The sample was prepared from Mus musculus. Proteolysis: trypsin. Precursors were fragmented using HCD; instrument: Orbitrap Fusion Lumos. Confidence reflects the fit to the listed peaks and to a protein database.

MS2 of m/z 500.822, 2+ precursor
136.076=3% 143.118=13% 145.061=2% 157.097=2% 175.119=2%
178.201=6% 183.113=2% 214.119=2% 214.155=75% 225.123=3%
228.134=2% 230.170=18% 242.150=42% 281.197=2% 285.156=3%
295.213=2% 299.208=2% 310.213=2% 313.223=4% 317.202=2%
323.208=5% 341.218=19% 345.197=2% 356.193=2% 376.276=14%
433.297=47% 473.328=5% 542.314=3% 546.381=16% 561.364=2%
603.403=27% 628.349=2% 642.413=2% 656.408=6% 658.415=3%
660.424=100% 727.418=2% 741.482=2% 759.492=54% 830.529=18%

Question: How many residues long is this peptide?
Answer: 7 amino acid residues.

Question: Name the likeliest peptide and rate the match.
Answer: NLINLGK[TMT6plex] (high)

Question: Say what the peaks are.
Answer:
mz,ion
660.424,y4
433.297,y2
341.218,b3
230.170,intact tag
546.381,y3
376.276,y1
323.208,b3-H2O
313.223,a3
285.156,NLG internal
228.134,b2
642.413,y4-H2O

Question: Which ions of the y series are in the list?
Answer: y1, y2, y3 and y4.

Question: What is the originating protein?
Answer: BAR/IMD domain-containing adapter protein 2-like 1 (Baiap2l1, Q9DBJ3), residues 29 to 35.

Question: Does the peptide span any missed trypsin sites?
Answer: No missed cleavages.